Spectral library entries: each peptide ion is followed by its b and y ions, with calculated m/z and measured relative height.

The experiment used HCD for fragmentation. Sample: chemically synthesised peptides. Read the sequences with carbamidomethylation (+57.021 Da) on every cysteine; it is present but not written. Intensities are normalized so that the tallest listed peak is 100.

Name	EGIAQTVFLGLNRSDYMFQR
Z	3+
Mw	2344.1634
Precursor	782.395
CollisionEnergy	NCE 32
MZ,RA,annotation
175.119,11,y1
187.071,23,b2
300.155,19,b3
371.193,5,b4
450.246,1,y3
499.251,1,b5
581.286,1,y4
608.780,4,y9(2+)
665.322,5,y10(2+)
693.833,28,y11(2+)
744.350,18,y5
750.375,25,y12(2+)
823.909,65,y13(2+)
873.443,45,y14(2+)
923.967,100,y15(2+)
946.409,3,y7
987.996,59,y16(2+)
1023.515,71,y17(2+)
1080.057,4,y18(2+)
//

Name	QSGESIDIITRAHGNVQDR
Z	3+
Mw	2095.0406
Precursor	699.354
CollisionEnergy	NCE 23
MZ,RA,annotation
175.119,18,y1
216.098,25,b2
402.162,8,b4
577.295,16,y10(2+)
633.837,26,y11(2+)
688.337,34,y6
690.379,46,y12(2+)
704.863,8,b13(2+)
747.892,62,y13(2+)
804.434,33,y14(2+)
847.950,61,y15(2+)
940.982,100,y17(2+)
984.498,46,y18(2+)
//

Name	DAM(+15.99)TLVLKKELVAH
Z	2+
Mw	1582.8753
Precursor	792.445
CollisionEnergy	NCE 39
MZ,RA,annotation
156.077,100,y1
187.071,19,b2
227.114,41,y2
326.182,7,y3
334.107,23,b3
435.154,15,b4
439.266,4,y4
518.829,1,y9(2+)
548.238,6,b5
568.309,4,y5
575.371,1,y10(2+)
647.307,2,b6
696.404,8,y6
824.499,7,y7
937.583,8,y8
1036.651,4,y9
1145.623,1,b10
1149.735,2,y10
1250.783,1,y11
//

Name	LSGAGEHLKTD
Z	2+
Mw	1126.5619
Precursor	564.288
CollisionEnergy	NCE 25
MZ,RA,annotation
201.123,34,b2
235.092,48,y2
258.145,6,b3
329.182,10,b4
363.187,26,y3
435.719,5,y8(2+)
447.246,20,b9(2+)
464.230,81,y9(2+)
476.271,15,y4
497.769,74,b10(2+)
507.746,100,y10(2+)
515.246,4,b6
613.330,20,y5
652.305,16,b7
742.373,5,y6
765.389,30,b8
799.394,33,y7
870.432,9,y8
893.484,48,b9
927.453,66,y9
1014.485,40,y10
//

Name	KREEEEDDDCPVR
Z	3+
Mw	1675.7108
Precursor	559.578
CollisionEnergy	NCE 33
MZ,RA,annotation
175.119,31,y1
186.124,11,y3(2+)
266.139,9,y4(2+)
272.148,3,b4(2+)
274.187,9,y2
285.203,2,b2
323.652,2,y5(2+)
336.669,9,b5(2+)
371.240,100,y3
381.166,2,y6(2+)
401.190,21,b6(2+)
414.246,3,b3
438.679,1,y7(2+)
458.704,32,b7(2+)
516.217,28,b8(2+)
531.271,60,y4
543.289,7,b4
573.731,30,b9(2+)
646.298,36,y5
653.746,9,b10(2+)
672.331,13,b5
702.273,1,b11(2+)
751.807,2,b12(2+)
761.325,25,y6
774.815,3,y12(2+)
801.374,8,b6
876.352,25,y7
916.401,7,b7
1005.394,5,y8
1031.428,4,b8
1146.455,7,b9
//

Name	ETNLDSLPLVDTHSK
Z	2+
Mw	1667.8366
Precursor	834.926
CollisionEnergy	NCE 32
MZ,RA,annotation
147.113,7,y1
231.098,2,b2
234.145,3,y2
345.140,18,b3
371.204,10,y3
458.225,6,b4
472.251,19,y4
573.251,2,b5
587.278,21,y5
660.284,2,b6
686.347,9,y6
773.368,2,b7
799.431,2,y7
896.484,100,y8
1009.568,9,y9
1096.600,21,y10
1211.627,31,y11
1324.711,6,y12
//

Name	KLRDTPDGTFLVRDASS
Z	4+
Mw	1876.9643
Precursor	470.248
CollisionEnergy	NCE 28
MZ,RA,annotation
106.050,80,y1
193.082,16,y2
257.161,2,b4(2+)
307.685,4,b5(2+)
374.203,4,y7(2+)
413.725,23,b7(2+)
442.235,25,b8(2+)
492.759,90,b9(2+)
500.616,7,b13(3+)
513.314,5,b4
535.247,26,y5
538.958,45,b14(3+)
562.637,100,b15(3+)
566.293,99,b10(2+)
591.648,67,b16(3+)
614.362,10,b5
622.835,27,b11(2+)
634.315,60,y6
747.400,20,y7
807.934,13,b14(2+)
826.442,7,b7
843.452,29,b15(2+)
883.463,6,b8
894.468,3,y8
984.511,6,b9
//

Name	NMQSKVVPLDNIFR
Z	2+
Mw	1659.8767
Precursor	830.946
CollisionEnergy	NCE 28
MZ,RA,annotation
175.119,5,y1
246.091,10,b2
322.187,1,y2
374.149,20,b3
435.271,1,y3
461.181,15,b4
549.314,22,y4
589.276,10,b5
600.859,4,y10(2+)
644.375,5,y11(2+)
664.341,4,y5
688.345,33,b6
708.404,16,y12(2+)
773.924,6,y13(2+)
787.413,47,b7
874.478,100,y7
973.547,56,y8
1072.615,48,y9
1112.577,7,b10
1200.710,12,y10
1287.742,23,y11
1486.772,1,b13
//